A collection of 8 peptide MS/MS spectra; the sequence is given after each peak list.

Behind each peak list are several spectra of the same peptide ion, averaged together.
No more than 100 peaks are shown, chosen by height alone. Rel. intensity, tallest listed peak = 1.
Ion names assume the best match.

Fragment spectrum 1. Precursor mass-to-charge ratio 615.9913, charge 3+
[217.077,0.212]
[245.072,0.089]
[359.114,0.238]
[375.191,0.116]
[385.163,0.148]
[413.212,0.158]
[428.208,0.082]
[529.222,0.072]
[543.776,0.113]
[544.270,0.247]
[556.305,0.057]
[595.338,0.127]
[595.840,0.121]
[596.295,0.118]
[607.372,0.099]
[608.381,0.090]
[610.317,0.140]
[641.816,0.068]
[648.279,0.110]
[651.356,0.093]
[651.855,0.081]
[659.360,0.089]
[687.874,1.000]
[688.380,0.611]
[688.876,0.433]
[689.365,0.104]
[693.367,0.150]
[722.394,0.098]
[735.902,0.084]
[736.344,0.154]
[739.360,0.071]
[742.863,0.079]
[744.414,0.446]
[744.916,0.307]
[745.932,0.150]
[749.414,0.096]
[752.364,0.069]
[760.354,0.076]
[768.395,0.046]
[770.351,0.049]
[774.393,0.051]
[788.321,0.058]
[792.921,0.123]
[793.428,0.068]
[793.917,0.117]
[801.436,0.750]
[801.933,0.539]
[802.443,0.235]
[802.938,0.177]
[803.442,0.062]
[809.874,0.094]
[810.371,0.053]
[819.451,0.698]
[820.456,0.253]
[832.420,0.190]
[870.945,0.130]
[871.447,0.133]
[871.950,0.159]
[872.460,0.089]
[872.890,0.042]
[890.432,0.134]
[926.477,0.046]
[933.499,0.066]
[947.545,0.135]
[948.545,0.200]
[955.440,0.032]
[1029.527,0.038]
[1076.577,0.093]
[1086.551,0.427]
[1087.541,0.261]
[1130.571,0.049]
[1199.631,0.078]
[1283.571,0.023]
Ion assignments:
607.372  y5+
722.394  y6+
819.451  y7+
947.545  y8+
1076.577  y9+
595.338  y10++
659.360  y11++
687.874  y12++
744.414  y13++
801.436  y14++
245.072  b2+
359.114  b3+
529.222  b5+
770.351  b7+
735.902  y13-NH3++
792.921  y14-NH3++
217.077  a2+
610.317  prec-NH3+++
413.212  internal NLGQ
428.208  internal GQLE
595.840  y10++ isotope
688.380  y12++ isotope
688.876  y12++ 2nd isotope
744.916  y13++ isotope
793.428  y14-NH3++ isotope
793.917  y14-NH3++ 2nd isotope
801.933  y14++ isotope
802.443  y14++ 2nd isotope
802.938  y14++ 3rd isotope
820.456  y7+ isotope
Best match: DENLGQLEKPDFITVK, probability 99%

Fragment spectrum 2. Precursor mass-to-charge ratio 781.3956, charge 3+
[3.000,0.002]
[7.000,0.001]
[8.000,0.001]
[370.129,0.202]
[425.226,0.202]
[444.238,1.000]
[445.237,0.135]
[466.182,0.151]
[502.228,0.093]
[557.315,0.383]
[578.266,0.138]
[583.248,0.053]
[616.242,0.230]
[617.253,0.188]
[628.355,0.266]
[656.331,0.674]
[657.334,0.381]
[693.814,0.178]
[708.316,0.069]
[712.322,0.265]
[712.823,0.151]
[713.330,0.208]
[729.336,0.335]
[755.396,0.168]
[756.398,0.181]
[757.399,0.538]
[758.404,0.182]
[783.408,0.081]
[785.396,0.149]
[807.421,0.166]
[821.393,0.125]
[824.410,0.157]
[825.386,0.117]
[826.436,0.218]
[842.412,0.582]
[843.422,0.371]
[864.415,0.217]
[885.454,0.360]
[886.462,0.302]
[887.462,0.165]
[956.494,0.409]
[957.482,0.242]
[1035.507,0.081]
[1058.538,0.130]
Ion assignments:
444.238  y4+
557.315  y5+
628.355  y6+
757.399  y7+
885.454  y8+
956.494  y9+
807.421  y15++
616.242  b6+
729.336  b7+
842.412  b8+
370.129  b4-H2O+
712.322  b7-NH3+
824.410  b8-H2O+
825.386  b8-NH3+
445.237  y4+ isotope
617.253  b6+ isotope
713.330  b7-NH3+ isotope
758.404  y7+ isotope
843.422  b8+ isotope
886.462  y8+ isotope
887.462  y8+ 2nd isotope
957.482  y9+ isotope
Best match: DGSQLDLLTVNETAQEALPEAK, probability 90%

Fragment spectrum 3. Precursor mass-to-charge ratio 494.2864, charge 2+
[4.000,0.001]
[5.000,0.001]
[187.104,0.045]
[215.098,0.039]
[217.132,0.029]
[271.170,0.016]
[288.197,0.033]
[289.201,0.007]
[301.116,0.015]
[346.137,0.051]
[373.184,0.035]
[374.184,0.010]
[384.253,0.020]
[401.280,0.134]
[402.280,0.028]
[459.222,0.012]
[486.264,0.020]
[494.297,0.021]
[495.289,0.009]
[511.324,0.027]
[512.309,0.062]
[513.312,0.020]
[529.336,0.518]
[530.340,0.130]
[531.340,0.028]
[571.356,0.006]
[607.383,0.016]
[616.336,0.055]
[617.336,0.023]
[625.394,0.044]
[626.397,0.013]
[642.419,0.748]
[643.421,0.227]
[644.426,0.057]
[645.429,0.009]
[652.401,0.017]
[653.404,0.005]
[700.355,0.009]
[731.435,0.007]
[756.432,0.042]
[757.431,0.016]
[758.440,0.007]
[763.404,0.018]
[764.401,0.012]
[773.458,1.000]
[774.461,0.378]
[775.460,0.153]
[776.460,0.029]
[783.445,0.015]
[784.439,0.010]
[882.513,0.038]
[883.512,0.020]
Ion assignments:
288.197  y2+
401.280  y3+
529.336  y4+
642.419  y5+
773.458  y6+
215.098  b2+
346.137  b3+
459.222  b4+
700.355  b6+
271.170  y2-NH3+
384.253  y3-NH3+
511.324  y4-H2O+
512.309  y4-NH3+
625.394  y5-NH3+
756.432  y6-NH3+
187.104  a2+
373.184  internal MLQ
486.264  internal MLQL
289.201  y2+ isotope
374.184  internal MLQ isotope
402.280  y3+ isotope
513.312  y4-NH3+ isotope
530.340  y4+ isotope
531.340  y4+ 2nd isotope
626.397  y5-NH3+ isotope
643.421  y5+ isotope
644.426  y5+ 2nd isotope
645.429  y5+ 3rd isotope
757.431  y6-NH3+ isotope
758.440  y6-NH3+ 2nd isotope
774.461  y6+ isotope
775.460  y6+ 2nd isotope
776.460  y6+ 3rd isotope
Best match: DVMLQLLR, probability 99%

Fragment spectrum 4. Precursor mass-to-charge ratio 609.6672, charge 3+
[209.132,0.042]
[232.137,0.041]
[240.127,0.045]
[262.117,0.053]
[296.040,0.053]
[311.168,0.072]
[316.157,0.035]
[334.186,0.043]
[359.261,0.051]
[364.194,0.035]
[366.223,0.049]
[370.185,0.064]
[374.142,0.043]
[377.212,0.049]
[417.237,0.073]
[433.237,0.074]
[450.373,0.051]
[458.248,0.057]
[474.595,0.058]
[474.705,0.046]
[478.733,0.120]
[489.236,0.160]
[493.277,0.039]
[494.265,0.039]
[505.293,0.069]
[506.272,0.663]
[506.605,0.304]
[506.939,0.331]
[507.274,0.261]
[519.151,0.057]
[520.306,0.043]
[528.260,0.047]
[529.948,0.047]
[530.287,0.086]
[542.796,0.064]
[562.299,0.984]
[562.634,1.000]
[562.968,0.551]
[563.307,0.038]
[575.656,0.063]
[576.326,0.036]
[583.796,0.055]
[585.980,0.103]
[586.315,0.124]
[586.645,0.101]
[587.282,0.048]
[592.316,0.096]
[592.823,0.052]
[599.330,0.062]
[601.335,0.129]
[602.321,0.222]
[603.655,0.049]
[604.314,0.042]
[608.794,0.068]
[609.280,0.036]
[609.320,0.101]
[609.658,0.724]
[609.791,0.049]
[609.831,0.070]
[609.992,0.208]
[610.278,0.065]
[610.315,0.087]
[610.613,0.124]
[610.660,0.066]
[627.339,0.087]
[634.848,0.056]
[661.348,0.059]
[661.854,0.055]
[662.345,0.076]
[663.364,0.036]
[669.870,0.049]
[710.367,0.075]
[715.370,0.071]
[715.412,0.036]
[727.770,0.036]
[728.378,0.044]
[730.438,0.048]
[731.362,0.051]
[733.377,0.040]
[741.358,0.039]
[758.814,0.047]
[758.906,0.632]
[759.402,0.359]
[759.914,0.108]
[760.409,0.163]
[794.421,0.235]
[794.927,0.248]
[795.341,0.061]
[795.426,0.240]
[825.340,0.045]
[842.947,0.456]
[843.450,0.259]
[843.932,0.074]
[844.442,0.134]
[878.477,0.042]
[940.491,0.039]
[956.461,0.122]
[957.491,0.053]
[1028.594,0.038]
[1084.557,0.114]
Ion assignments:
232.137  y2+
489.236  y5+
602.321  y6+
731.362  y7+
956.461  y9+
478.733  y9++
1084.557  y10+
542.796  y10++
592.316  y11++
710.367  y13++
758.906  y14++
794.421  y15++
529.948  y15+++
842.947  y16++
562.299  y16+++
878.477  y17++
585.980  y17+++
240.127  b3+
311.168  b4+
669.870  b13++
583.796  y11-NH3++
604.314  b12-H2O++
661.348  b13-NH3++
603.655  prec-H2O+++
609.658  prec+++
334.186  internal PVH
601.335  internal PAPVHV
530.287  y15+++ isotope
562.634  y16+++ isotope
562.968  y16+++ 2nd isotope
563.307  y16+++ 3rd isotope
586.315  y17+++ isotope
586.645  y17+++ 2nd isotope
592.823  y11++ isotope
609.992  prec+++ isotope
661.854  b13-NH3++ isotope
662.345  b13-NH3++ 2nd isotope
759.402  y14++ isotope
759.914  y14++ 2nd isotope
760.409  y14++ 3rd isotope
794.927  y15++ isotope
795.426  y15++ 2nd isotope
843.450  y16++ isotope
Best match: AAPAPVHVKPQEIGAEGR, probability 99%

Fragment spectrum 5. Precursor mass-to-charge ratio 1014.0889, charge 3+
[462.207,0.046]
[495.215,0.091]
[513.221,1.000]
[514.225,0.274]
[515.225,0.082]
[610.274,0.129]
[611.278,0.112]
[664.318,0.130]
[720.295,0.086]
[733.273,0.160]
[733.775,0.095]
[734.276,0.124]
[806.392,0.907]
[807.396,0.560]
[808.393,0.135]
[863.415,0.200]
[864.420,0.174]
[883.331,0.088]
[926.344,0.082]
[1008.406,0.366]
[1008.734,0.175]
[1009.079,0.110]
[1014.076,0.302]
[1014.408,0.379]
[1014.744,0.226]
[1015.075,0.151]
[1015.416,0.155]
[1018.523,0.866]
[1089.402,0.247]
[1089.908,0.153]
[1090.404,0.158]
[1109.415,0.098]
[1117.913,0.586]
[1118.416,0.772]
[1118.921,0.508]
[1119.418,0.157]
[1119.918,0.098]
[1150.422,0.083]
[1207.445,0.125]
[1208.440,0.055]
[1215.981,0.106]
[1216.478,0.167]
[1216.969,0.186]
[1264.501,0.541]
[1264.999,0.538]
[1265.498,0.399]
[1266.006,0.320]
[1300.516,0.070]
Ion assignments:
462.207  y4+
720.295  y6+
1150.422  y10+
1207.445  y11+
733.273  y15++
926.344  y21++
1089.402  y25++
1117.913  y26++
1215.981  y28++
1264.501  y29++
513.221  b6+
610.274  b7+
806.392  b9+
863.415  b10+
1109.415  y26-NH3++
495.215  b6-H2O+
1008.406  prec-NH3+++
1014.076  prec+++
514.225  b6+ isotope
515.225  b6+ 2nd isotope
733.775  y15++ isotope
734.276  y15++ 2nd isotope
807.396  b9+ isotope
808.393  b9+ 2nd isotope
864.420  b10+ isotope
1008.734  prec-NH3+++ isotope
1009.079  prec-NH3+++ 2nd isotope
1014.408  prec+++ isotope
1014.744  prec+++ 2nd isotope
1015.075  prec+++ 3rd isotope
1089.908  y25++ isotope
1090.404  y25++ 2nd isotope
1118.416  y26++ isotope
1118.921  y26++ 2nd isotope
1119.418  y26++ 3rd isotope
1208.440  y11+ isotope
1216.478  y28++ isotope
1216.969  y28++ 2nd isotope
1264.999  y29++ isotope
1265.498  y29++ 2nd isotope
1266.006  y29++ 3rd isotope
Best match: AAPSDAPPVGPDGGSGGGGAGGGSGGEDEEEEGEK, probability 90%

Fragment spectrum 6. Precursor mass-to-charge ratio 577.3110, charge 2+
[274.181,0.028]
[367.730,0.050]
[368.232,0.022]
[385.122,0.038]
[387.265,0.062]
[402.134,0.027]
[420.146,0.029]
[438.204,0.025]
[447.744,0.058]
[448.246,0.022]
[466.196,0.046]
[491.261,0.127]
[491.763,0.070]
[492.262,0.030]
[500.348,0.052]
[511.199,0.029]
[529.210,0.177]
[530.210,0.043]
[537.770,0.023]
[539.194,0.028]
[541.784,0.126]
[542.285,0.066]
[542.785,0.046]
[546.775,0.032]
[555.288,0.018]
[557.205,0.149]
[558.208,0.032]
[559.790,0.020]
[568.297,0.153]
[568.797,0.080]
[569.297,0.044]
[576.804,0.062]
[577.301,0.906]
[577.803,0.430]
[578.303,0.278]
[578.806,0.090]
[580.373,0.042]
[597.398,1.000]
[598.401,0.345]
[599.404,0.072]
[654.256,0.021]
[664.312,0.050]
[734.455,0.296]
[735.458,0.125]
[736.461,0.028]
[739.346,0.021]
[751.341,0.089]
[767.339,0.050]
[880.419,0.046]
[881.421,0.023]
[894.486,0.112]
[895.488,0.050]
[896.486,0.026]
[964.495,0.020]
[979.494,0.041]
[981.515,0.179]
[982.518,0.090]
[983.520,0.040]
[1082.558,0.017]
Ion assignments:
274.181  y2+
387.265  y3+
500.348  y4+
597.398  y5+
734.455  y6+
367.730  y6++
894.486  y7+
447.744  y7++
981.515  y8+
491.261  y8++
1082.558  y9+
541.784  y9++
420.146  b4+
557.205  b5+
654.256  b6+
767.339  b7+
880.419  b8+
979.494  b9+
580.373  y5-NH3+
964.495  y8-NH3+
402.134  b4-H2O+
539.194  b5-H2O+
529.210  a5+
739.346  a7+
568.297  prec-H2O++
577.301  prec++
385.122  internal SC(+57.02)H
368.232  y6++ isotope
448.246  y7++ isotope
491.763  y8++ isotope
492.262  y8++ 2nd isotope
530.210  a5+ isotope
542.285  y9++ isotope
542.785  y9++ 2nd isotope
558.208  b5+ isotope
568.797  prec-H2O++ isotope
569.297  prec-H2O++ 2nd isotope
577.803  prec++ isotope
578.303  prec++ 2nd isotope
578.806  prec++ 3rd isotope
598.401  y5+ isotope
599.404  y5+ 2nd isotope
735.458  y6+ isotope
736.461  y6+ 2nd isotope
881.421  b8+ isotope
895.488  y7+ isotope
896.486  y7+ 2nd isotope
982.518  y8+ isotope
983.520  y8+ 2nd isotope
Best match: ATSC(+57.02)HPILVR, probability 99%

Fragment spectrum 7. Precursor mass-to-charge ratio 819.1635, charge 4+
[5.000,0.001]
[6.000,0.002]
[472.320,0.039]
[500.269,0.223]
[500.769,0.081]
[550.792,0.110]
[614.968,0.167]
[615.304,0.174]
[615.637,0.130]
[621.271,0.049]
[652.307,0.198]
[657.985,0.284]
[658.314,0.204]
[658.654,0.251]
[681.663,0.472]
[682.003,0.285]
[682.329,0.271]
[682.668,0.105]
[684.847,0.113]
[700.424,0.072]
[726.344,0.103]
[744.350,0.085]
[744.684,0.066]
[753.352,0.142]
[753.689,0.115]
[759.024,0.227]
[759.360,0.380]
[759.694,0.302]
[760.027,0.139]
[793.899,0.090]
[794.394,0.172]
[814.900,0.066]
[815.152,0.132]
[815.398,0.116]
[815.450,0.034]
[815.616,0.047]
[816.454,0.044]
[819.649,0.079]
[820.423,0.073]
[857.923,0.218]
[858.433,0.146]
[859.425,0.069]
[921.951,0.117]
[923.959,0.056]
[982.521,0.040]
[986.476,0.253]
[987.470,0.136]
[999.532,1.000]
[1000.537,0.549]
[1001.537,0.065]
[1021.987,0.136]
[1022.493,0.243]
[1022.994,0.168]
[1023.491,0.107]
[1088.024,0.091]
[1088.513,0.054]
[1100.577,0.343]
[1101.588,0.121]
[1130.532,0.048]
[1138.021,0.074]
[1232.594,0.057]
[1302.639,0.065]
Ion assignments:
472.320  y4+
700.424  y6+
815.450  y7+
999.532  y9+
500.269  y9++
1100.577  y10+
550.792  y10++
684.847  b14++
793.899  b16++
857.923  b17++
921.951  b18++
614.968  b18+++
986.476  b19++
657.985  b19+++
1021.987  b20++
681.663  b20+++
759.024  b22+++
814.900  prec-NH3++++
500.769  y9++ isotope
615.304  b18+++ isotope
615.637  b18+++ 2nd isotope
658.314  b19+++ isotope
658.654  b19+++ 2nd isotope
682.003  b20+++ isotope
682.329  b20+++ 2nd isotope
682.668  b20+++ 3rd isotope
759.360  b22+++ isotope
759.694  b22+++ 2nd isotope
760.027  b22+++ 3rd isotope
794.394  b16++ isotope
815.152  prec-NH3++++ isotope
815.398  prec-NH3++++ 2nd isotope
858.433  b17++ isotope
1000.537  y9+ isotope
1001.537  y9+ 2nd isotope
1022.493  b20++ isotope
1022.994  b20++ 2nd isotope
1023.491  b20++ 3rd isotope
1101.588  y10+ isotope
Best match: AAHSAGIDLQAHPVAFQQEAMTPSDDLLALR, probability 90%

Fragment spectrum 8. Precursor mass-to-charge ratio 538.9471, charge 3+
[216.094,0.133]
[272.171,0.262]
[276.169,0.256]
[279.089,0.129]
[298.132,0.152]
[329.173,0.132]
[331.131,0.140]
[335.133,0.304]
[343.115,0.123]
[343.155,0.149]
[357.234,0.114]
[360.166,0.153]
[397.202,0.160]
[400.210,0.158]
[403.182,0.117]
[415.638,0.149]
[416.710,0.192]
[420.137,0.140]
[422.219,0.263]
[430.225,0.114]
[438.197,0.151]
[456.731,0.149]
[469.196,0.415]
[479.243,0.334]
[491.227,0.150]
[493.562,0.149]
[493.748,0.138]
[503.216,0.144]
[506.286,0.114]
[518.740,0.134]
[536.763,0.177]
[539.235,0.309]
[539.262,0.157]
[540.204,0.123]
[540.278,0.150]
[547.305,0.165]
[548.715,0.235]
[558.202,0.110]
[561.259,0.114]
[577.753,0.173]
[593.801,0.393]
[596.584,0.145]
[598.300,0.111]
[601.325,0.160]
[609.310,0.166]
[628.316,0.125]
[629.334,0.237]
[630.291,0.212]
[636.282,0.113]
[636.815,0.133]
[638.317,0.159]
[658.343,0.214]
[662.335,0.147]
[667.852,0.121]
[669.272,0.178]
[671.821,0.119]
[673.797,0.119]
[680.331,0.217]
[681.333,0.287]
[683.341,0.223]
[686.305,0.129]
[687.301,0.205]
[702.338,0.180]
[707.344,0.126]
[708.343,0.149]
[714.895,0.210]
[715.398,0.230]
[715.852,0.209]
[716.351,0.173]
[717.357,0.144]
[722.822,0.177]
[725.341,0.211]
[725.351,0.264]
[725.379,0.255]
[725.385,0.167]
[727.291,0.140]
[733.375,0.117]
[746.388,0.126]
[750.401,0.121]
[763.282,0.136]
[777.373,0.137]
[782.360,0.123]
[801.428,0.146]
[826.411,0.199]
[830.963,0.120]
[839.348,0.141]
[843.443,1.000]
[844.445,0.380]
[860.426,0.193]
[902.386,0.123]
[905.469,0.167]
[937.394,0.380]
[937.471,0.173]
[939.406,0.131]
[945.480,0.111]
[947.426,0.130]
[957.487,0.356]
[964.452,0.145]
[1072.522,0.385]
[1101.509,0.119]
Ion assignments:
272.171  y2+
746.388  y6+
843.443  y7+
422.219  y7++
957.487  y8+
479.243  y8++
1072.522  y9+
536.763  y9++
636.815  y11++
680.331  y12++
715.852  y13++
430.225  b5+
658.343  b7+
826.411  y7-NH3+
628.316  y11-NH3++
671.821  y12-NH3++
707.344  y13-NH3++
343.155  internal LDN
403.182  internal SSLD
716.351  y13++ isotope
844.445  y7+ isotope
Best match: AIASSLDNPNTMKPR, probability 99%

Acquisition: Sample from Zea mays. Tandem mass spectra were obtained by CID.